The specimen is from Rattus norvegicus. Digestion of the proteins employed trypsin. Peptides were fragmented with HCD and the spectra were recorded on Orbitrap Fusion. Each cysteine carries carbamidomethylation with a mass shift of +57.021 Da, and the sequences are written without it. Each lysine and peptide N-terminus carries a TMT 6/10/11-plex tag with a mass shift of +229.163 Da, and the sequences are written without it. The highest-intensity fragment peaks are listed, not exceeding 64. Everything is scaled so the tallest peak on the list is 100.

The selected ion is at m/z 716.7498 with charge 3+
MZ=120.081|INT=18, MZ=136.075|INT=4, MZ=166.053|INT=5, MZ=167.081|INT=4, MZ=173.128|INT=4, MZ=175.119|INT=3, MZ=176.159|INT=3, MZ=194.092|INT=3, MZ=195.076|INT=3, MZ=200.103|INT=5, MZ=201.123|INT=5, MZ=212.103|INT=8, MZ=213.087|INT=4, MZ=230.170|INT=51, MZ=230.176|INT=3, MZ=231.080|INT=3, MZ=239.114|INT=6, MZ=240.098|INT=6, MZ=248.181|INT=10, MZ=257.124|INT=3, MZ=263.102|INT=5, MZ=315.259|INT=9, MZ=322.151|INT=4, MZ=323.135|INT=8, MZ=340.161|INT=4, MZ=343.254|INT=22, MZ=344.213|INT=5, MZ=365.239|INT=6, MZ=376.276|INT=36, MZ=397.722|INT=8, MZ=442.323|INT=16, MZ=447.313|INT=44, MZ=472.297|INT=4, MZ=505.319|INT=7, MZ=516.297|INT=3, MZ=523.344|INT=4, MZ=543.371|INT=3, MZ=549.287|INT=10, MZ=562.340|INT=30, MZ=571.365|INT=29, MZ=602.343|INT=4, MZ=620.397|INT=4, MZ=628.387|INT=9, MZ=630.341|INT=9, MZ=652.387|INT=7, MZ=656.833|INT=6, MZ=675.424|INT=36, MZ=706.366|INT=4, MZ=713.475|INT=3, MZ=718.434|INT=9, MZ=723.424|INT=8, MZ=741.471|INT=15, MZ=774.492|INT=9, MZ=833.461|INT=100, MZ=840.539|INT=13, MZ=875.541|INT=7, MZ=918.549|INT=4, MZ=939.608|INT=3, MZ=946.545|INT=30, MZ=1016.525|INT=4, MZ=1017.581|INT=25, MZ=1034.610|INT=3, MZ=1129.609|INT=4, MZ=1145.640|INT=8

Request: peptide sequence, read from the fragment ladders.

Neutral precursor mass: 2147.228 Da, from m/z 716.7498 at charge 3+.

The y ladder begins at 19.018 (water plus a proton) and is read from the C-terminus:
y1 376.276: +357.258 = K(+229.16)
y2 447.313: +71.037 = A
y3 562.340: +115.027 = D
y4 675.424: +113.084 = L/I
y5 774.492: +99.068 = V
y6 875.541: +101.049 = T
What is left from the last y ion to MH+: 1272.69 = a stretch that the mass alone does not identify

b ladder (N-terminus first), start = proton (1.007):
b1 343.254: +342.247 = L/I with the terminal +229.16
b2 442.323: +99.069 = V
b3 571.365: +129.042 = E
b4 718.434: +147.069 = F
b5 833.461: +115.027 = D
b6 946.545: +113.084 = L/I
b7 1017.581: +71.036 = A
b8 1145.640: +128.059 = Q

The complement of y 875.541 lies 128.06 from b 1145.640: Q

This spectrum was matched to IVEFDLAQQTVIDAK, which has a computed mass of 2147.224 Da. Note that the steps do not separate L from I.

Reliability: 99%
Assignments: 120.081 (imm(F)), 173.128 (TV-CO internal), 200.103 (AQ internal), 201.123 (TV internal), 230.170 (tag ion), 257.124 (QQ internal), 263.102 (FD internal), 315.259 (a1), 343.254 (b1), 376.276 (y1), 442.323 (b2), 447.313 (y2), 543.371 (a3), 562.340 (y3), 571.365 (b3), 675.424 (y4), 718.434 (b4), 774.492 (y5), 833.461 (b5), 875.541 (y6), 918.549 (a6), 946.545 (b6), 1017.581 (b7), 1145.640 (b8)